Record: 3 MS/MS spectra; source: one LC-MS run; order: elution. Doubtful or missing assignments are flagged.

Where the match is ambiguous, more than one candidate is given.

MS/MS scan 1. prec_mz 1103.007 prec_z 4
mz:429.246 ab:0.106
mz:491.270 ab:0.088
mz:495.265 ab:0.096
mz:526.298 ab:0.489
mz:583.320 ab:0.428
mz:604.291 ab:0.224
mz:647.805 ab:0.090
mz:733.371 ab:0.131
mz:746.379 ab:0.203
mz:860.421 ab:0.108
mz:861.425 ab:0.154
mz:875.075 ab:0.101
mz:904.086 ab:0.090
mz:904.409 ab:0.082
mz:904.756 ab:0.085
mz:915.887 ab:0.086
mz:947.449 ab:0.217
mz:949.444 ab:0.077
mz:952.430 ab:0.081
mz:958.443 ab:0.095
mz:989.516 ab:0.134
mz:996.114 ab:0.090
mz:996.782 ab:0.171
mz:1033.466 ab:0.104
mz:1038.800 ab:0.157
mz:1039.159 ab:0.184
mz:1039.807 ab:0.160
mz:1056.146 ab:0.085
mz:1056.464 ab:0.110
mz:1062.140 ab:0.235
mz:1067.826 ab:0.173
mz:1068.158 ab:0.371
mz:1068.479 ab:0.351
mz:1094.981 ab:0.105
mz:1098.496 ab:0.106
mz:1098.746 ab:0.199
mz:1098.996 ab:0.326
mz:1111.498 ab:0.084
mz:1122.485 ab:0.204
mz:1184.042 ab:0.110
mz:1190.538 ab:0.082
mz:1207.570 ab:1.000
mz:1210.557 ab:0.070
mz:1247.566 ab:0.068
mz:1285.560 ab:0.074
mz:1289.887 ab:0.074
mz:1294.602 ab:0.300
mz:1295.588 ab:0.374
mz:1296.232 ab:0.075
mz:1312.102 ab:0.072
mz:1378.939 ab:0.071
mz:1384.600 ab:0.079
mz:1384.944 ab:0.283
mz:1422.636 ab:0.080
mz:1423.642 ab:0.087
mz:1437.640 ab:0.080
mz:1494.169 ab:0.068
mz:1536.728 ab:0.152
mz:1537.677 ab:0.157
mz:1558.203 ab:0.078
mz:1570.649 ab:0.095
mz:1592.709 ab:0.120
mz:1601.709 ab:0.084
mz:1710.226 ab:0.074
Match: KQPHGGQQKPSYGSGYQSHQ[Deamidated]GQQQSYNQSPYSNYGPPQGK
Posterior probability: 0.25
Alternative assignments: KQPHGGQQKPSYGSGYQSHQGQ[Deamidated]QQSYNQSPYSNYGPPQGK (prob. 0.25); KQPHGGQQKPSYGSGYQ[Deamidated]SHQGQQQSYNQSPYSNYGPPQGK (prob. 0.15); KQPHGGQQKPSYGSGYQSHQGQQQSYN[Deamidated]QSPYSNYGPPQGK (prob. 0.05)
Too few site-determining ions to place the modification firmly.
Assigned peaks (first sequence): 429.246 is y4+ | 491.270 is b4+ | 495.265 is b9++ | 526.298 is y5+ | 583.320 is y6+ | 604.291 is y11++ | 647.805 is y12++ | 733.371 is b7+ | 746.379 is y7+ | 860.421 is y8+ | 861.425 is b8+ | 875.075 is b24+++ | 904.086 is b25+++ | 947.449 is y9+ | 949.444 is b18-H2O++ | 958.443 is b18++ | 989.516 is b9+ | 1068.158 is b29+++ | 1098.496 is precursor-H2O++++ | 1098.746 is precursor-NH3++++ | 1098.996 is precursor-NH3++++ isotope | 1111.498 is b21-NH3++ | 1184.042 is b22++ | 1190.538 is y11-NH3+ | 1207.570 is y11+ | 1247.566 is y22++ | 1294.602 is y12+ | 1312.102 is b24++ | 1384.944 is y38+++ | 1422.636 is y13+ | 1423.642 is y13+ isotope | 1494.169 is b27++ | 1536.728 is y14+ | 1558.203 is b28++ | 1592.709 is b29-H2O++ | 1601.709 is b29++

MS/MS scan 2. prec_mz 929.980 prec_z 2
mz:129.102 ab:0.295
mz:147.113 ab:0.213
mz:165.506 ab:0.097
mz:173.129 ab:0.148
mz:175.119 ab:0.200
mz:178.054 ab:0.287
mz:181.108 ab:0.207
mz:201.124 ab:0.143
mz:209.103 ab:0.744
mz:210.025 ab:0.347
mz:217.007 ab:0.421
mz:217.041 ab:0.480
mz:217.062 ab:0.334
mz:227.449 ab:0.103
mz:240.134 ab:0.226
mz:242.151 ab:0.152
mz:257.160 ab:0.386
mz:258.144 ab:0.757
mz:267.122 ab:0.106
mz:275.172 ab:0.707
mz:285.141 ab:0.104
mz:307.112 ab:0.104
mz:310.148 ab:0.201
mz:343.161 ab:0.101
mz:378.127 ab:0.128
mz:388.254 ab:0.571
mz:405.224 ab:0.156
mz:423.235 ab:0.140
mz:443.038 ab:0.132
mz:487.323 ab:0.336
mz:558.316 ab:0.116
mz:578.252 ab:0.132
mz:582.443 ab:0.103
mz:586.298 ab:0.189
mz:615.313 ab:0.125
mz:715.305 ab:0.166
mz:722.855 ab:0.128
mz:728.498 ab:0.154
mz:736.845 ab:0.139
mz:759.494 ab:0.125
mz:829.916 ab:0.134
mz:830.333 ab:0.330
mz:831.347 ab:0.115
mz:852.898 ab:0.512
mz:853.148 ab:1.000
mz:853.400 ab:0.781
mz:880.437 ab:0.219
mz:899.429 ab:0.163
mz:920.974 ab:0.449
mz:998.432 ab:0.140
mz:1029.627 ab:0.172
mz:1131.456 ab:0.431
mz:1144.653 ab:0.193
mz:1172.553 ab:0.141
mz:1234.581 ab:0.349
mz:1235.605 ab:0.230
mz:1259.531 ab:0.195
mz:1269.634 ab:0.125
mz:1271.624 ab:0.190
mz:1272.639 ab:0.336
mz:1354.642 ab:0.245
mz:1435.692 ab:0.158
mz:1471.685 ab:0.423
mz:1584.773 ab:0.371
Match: VTFDDHDSVDKIVIQK
Posterior probability: 0.99
Residues the ladder does not order: F3-D5, S8-D10
Assigned peaks: 129.102 is y1-H2O+ | 147.113 is y1+ | 173.129 is a2+ | 201.124 is b2+ | 257.160 is y2-H2O+ | 258.144 is y2-NH3+ | 275.172 is y2+ | 378.127 is internal-FDD | 388.254 is y3+ | 487.323 is y4+ | 578.252 is b5+ | 715.305 is b6+ | 728.498 is y6+ | 829.916 is y14++ | 830.333 is b7+ | 880.437 is y15++ | 920.974 is precursor-H2O++ | 998.432 is b9-H2O+ | 1029.627 is y9+ | 1131.456 is b10+ | 1144.653 is y10+ | 1259.531 is b11+ | 1354.642 is b12-H2O+ | 1471.685 is b13+ | 1584.773 is b14+

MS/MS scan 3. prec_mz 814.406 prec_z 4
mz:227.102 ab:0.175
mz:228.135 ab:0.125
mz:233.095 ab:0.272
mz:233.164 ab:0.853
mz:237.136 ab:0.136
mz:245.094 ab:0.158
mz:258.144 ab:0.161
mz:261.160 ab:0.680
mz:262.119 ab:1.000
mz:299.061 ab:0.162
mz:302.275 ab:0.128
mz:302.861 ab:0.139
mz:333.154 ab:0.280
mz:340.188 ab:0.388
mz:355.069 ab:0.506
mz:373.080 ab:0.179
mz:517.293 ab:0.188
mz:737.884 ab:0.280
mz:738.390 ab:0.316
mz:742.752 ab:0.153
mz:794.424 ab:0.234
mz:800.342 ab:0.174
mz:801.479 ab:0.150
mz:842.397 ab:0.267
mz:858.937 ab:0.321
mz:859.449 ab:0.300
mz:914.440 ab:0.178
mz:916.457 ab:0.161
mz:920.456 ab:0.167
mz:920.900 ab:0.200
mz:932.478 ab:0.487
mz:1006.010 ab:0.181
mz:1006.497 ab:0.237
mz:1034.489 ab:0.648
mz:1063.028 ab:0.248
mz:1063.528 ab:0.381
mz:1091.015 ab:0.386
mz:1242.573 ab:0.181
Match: FNAPLEVTEENFFEIC[Carbamidomethyl]DELGVKRPSSVK
Posterior probability: 0.90
Residues the ladder does not order: F1-N2, P4-V7, T8-E10, C16-V21, K22-R23, P24-K28
Assigned peaks: 245.094 is b2-NH3+ | 262.119 is b2+ | 333.154 is b3+ | 517.293 is y5+ | 737.884 is y13++ | 738.390 is y13++ isotope | 794.424 is y14++ | 801.479 is y7+ | 858.937 is y15++ | 932.478 is y16++ | 1006.010 is y17++ | 1063.028 is y18++ | 1063.528 is y18++ isotope | 1242.573 is y21++

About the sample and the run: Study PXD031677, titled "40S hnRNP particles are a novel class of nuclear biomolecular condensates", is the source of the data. Organism: Homo sapiens. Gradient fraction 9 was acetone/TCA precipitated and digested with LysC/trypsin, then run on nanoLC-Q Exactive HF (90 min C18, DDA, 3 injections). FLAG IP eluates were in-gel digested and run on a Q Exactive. The proteins had been digested by trypsin.